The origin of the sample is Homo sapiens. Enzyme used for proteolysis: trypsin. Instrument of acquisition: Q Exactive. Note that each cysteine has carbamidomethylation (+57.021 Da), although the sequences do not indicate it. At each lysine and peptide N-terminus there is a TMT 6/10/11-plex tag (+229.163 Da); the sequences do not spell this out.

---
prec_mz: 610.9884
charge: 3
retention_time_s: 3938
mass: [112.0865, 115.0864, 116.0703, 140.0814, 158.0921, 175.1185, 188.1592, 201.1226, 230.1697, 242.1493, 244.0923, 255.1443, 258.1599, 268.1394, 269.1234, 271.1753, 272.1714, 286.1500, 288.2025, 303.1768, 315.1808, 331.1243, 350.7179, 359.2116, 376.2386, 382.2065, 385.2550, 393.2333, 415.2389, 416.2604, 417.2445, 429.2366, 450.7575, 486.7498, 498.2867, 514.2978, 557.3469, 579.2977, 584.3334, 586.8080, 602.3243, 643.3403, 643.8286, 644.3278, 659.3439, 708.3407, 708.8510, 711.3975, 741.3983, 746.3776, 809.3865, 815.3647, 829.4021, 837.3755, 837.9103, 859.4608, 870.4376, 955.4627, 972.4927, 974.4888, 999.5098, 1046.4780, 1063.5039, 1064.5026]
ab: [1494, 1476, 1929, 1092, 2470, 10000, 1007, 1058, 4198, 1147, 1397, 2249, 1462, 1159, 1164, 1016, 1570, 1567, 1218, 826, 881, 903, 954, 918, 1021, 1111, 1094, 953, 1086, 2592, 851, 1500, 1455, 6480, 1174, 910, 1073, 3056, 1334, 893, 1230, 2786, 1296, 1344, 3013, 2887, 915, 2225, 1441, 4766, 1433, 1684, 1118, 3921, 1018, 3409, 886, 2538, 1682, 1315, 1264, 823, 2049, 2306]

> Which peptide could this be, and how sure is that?
ERNVEDLSGGELQR
Confidence: very high, 99%
Could also be: nothing close

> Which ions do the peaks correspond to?
- imm. R-NH3, 112.09
- y1-NH3, 158.09
- y1, 175.12
- LS internal, 201.12
- intact tag, 230.17
- LQ internal, 242.15
- GGE internal, 244.09
- b2^2, 258.16
- y2-NH3, 286.15
- y2, 303.18
- b3^2, 315.18
- SGGE internal, 331.12
- b1, 359.21
- y3, 416.26
- b5^2, 429.24
- b6^2, 486.75
- b2-NH3, 498.29
- b8^2, 586.81
- y5, 602.32
- b10^2, 643.83
- b10^2 13C, 644.33
- y6, 659.34
- b4-NH3, 711.40
- y7, 746.38
- y8, 859.46
- b6-NH3, 955.46
- b6, 972.49
- y9, 974.49